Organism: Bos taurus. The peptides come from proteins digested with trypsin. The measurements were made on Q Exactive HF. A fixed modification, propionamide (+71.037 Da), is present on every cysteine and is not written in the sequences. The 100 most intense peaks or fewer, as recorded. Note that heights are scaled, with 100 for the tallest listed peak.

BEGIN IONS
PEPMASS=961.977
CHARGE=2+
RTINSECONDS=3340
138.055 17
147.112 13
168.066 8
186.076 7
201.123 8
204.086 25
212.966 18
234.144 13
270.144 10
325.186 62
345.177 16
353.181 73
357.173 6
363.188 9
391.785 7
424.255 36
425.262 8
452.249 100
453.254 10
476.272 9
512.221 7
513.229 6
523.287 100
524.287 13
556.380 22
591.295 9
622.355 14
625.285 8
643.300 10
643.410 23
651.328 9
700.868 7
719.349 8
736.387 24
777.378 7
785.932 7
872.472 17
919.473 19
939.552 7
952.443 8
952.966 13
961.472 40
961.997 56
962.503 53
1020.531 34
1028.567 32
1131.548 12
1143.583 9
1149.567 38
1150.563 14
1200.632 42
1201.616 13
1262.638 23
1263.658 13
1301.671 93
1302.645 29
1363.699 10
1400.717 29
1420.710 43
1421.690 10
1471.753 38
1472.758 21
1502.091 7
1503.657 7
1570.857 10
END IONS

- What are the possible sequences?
  LSSSQGTIETSLQDIESK, 99%

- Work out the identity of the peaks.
  147.112 -> y1, 201.123 -> b2, 234.144 -> y2, 270.144 -> b3-18, 345.177 -> y3-18, 357.173 -> b4-18, 363.188 -> y3, 476.272 -> y4, 591.295 -> y5, 643.300 -> b7-18, 719.349 -> y6, 919.473 -> y8, 952.966 -> precursor-18^2+, 1020.531 -> y9, 1131.548 -> y10-18, 1149.567 -> y10, 1150.563 -> y10 13C, 1262.638 -> y11, 1363.699 -> y12, 1420.710 -> y13

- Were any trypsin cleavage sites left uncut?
  Count: 0.

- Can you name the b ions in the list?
  b2.

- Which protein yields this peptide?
  Serine/threonine-protein kinase TBK1 (TBK1, A0AAA9TWW0), residues 554 to 571.